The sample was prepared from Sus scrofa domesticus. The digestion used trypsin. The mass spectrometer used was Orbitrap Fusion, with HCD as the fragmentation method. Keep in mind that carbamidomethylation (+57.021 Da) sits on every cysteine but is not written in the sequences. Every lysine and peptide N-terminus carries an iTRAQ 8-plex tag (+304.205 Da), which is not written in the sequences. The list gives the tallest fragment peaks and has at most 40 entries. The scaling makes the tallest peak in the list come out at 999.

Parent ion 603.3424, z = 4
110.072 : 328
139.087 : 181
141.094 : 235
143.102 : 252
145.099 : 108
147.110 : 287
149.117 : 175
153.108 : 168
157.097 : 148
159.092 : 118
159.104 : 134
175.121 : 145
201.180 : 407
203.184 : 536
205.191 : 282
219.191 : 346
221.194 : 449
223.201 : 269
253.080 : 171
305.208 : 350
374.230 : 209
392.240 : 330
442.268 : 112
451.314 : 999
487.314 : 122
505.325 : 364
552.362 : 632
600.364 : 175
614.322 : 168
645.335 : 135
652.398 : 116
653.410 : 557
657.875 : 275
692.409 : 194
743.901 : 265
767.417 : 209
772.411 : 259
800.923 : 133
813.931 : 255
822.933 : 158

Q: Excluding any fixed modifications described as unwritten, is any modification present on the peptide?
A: None to report.

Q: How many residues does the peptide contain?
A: Its length is 14 residues.

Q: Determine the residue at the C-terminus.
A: Lysine, i.e. K.

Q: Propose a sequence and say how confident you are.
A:
1. SLFDKDGDGTITTK, 99%

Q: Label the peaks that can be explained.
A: 451.314 is y1, 552.362 is y2, 653.410 is y3, 505.325 is b2, 392.240 is b1, 657.875 is b6++, 743.901 is b8++, 772.411 is b9++, 813.931 is b10-H2O++, 767.417 is b4, 600.364 is b5++, 822.933 is b10++, 487.314 is b2-H2O, 652.398 is b3